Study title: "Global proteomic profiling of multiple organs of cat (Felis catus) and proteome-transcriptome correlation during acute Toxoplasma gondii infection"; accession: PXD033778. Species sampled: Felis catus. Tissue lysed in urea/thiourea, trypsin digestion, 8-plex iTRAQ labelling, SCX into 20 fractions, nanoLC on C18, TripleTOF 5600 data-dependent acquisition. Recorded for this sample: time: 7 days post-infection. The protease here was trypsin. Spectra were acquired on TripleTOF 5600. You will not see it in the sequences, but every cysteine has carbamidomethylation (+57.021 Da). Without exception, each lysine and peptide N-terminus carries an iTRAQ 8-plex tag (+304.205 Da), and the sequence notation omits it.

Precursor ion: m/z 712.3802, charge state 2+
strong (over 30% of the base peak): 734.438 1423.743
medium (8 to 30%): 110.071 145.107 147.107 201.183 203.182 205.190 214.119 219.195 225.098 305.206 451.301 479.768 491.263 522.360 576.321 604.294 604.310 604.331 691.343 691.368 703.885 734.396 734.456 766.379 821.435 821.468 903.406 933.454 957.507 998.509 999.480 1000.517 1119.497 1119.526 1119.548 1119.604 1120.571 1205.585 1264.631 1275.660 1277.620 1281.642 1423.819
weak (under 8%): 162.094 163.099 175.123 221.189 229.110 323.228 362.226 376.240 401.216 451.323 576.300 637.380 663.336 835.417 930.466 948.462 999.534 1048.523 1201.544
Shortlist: {"ADFQGISPER": "60%", "none of these": "40%"}
Observed mass: 1422.746 Da
Interpreted peaks:
  401.216 y3
  1048.523 y9
  1423.743 precursor